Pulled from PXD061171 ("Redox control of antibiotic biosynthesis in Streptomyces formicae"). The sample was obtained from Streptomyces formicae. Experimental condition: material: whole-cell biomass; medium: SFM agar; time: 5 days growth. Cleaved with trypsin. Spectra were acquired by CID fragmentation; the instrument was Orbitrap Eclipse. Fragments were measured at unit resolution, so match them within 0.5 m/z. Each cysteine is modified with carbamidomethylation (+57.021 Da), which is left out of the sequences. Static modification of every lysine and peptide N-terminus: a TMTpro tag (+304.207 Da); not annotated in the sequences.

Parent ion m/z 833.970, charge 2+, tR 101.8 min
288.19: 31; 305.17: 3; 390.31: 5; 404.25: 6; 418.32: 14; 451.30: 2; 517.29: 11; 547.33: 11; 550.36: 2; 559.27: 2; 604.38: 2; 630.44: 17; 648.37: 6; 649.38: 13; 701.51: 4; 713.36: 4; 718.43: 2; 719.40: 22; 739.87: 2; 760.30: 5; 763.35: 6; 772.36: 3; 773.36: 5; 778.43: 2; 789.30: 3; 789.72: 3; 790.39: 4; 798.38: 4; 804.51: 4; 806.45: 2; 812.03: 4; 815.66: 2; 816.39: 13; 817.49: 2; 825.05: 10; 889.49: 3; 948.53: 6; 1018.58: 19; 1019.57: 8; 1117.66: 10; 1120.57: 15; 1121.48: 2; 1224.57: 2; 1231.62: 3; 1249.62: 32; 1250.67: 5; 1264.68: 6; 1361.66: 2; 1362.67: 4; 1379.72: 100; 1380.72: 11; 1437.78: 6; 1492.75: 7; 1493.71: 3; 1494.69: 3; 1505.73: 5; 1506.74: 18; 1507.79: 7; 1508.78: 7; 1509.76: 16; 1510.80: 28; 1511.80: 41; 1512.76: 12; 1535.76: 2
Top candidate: IETAIGEVFDLR
Confidence: high
Elemental formula: C69[13C]7H124N16[15N]2O23
Calculated monoisotopic mass: 1665.9262 Da
Explained intensity: 61%
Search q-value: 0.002
Protein's organism: Streptomyces formicae
Measured neutral mass: 1665.925 Da
Residues whose order the peaks leave open: I5-G6
Peak annotations: 1379.72 = b10+; 1249.62 = y11+; 288.19 = y2+; 719.40 = b4+; 1018.58 = b7+; 630.44 = b3-H2O+; 1120.57 = y10+; 418.32 = b1+; 649.38 = y5+; 547.33 = b2+; 1380.72 = b10+ isotope; 1117.66 = b8+; 825.05 = precursor-H2O++; 1492.75 = b11+; 648.37 = b3+; 948.53 = y8+; 1264.68 = b9+; 390.31 = a1+; 1250.67 = y11+ isotope; 760.30 = y6-H2O+; 804.51 = a5+; 701.51 = b4-H2O+; 1362.67 = b10-NH3+; 889.49 = b6+; 1493.71 = b11+ isotope; 1231.62 = y11-H2O+; 1121.48 = y10+ isotope; 550.36 = y4+; 1361.66 = b10-H2O+; 778.43 = y6+